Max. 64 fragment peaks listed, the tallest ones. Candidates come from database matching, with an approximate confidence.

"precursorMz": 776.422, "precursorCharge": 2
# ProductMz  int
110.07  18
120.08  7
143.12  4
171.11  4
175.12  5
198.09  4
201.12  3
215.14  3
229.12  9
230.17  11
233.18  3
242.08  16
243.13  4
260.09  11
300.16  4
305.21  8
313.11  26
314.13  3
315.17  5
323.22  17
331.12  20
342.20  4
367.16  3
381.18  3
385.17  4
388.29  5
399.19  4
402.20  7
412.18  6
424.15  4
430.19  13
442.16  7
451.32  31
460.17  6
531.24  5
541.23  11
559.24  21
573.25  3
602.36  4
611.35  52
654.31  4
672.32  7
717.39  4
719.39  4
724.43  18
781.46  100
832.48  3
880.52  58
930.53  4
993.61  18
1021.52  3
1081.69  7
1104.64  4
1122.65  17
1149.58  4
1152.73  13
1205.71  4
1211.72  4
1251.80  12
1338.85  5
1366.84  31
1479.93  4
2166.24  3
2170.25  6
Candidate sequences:
  DGSAVEIVGLC[Carbamidomethyl]K[TMTpro] (confident)
PTMs: carbamidomethylation on C11 and a TMTpro tag on K12; Formula: C60[13C]7H115N15[15N]2O22S; Backbone bonds with an ion: 9 of 11; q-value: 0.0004; Source protein: Glycogen debranching enzyme (Agl, A6HVA9); Position in protein: 1280-1291; Protein's organism: Rattus norvegicus
Marked peaks: 451.32 is y1, 611.35 is y2, 724.43 is y3, 781.46 is y4, 880.52 is y5, 993.61 is y6, 1122.65 is y7, 260.09 is b3, 331.12 is b4, 430.19 is b5, 559.24 is b6, 672.32 is b7, 1104.64 is y7-H2O, 602.36 is y8-H2O^2, 242.08 is b3-H2O, 313.11 is b4-H2O, 412.18 is b5-H2O, 541.23 is b6-H2O, 654.31 is b7-H2O, 402.20 is a5, 531.24 is a6, 143.12 is internal-AV-CO, 171.11 is internal-AV, 201.12 is internal-VE-CO, 215.14 is internal-EI-CO, 229.12 is internal-VE, 243.13 is internal-EI, 300.16 is internal-AVE, 315.17 is internal-GSAV, 342.20 is internal-VEI, 305.21 is whole tag

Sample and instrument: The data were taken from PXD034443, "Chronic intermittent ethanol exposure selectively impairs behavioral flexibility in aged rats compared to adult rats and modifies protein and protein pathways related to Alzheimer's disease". Sample origin: Rattus norvegicus. Sample conditions: material: hippocampus; time: young adult (8 weeks old at start); tmt mix: ethanol gavage and water gavage rats; fraction: 18. Peptides were generated by digestion with trypsin. Which instrument? Q Exactive HF.